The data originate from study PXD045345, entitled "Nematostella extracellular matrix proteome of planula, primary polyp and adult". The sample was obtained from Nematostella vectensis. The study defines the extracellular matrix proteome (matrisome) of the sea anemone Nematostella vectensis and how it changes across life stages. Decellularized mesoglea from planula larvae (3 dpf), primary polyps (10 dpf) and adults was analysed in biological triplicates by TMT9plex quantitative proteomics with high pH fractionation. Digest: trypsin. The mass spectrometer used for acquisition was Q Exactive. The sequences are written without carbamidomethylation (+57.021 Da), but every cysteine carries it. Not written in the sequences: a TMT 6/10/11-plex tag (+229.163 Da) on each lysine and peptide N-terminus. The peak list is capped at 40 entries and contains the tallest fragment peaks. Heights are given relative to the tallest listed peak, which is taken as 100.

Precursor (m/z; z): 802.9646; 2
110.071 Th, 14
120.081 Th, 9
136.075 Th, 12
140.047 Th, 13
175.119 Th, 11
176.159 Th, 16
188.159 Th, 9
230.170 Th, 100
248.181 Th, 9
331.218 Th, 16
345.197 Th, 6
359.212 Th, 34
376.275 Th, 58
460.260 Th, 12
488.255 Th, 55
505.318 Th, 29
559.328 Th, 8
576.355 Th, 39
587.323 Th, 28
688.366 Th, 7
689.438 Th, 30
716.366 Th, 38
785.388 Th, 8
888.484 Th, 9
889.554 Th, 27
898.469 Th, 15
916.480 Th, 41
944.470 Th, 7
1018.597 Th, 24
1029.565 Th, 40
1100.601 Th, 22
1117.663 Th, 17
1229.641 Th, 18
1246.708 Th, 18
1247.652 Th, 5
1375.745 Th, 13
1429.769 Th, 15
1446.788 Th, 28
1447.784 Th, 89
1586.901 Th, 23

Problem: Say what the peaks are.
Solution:
* 376.275 = y1
* 505.318 = y2
* 576.355 = y3
* 689.438 = y4
* 889.554 = y6
* 1018.597 = y7
* 1117.663 = y8
* 1246.708 = y9
* 359.212 = b1
* 488.255 = b2
* 587.323 = b3
* 716.366 = b4
* 916.480 = b6
* 1029.565 = b7
* 1100.601 = b8
* 1229.641 = b9
* 785.388 = b5-H2O
* 898.469 = b6-H2O
* 331.218 = a1
* 460.260 = a2
* 688.366 = a4
* 888.484 = a6
* 230.170 = tag ion

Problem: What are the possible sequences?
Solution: EEVESLLAEK
Conf.: firm
Competing matches: none found

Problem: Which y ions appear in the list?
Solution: y1, y2, y3, y4, y6, y7, y8 and y9.

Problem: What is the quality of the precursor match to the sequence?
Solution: We calculate m/z 802.9610, so the error is +4.5 ppm.

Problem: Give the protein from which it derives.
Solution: protein kinase C (NEMVEDRAFT_v1g98367, A7RYZ0), residues 652 to 661.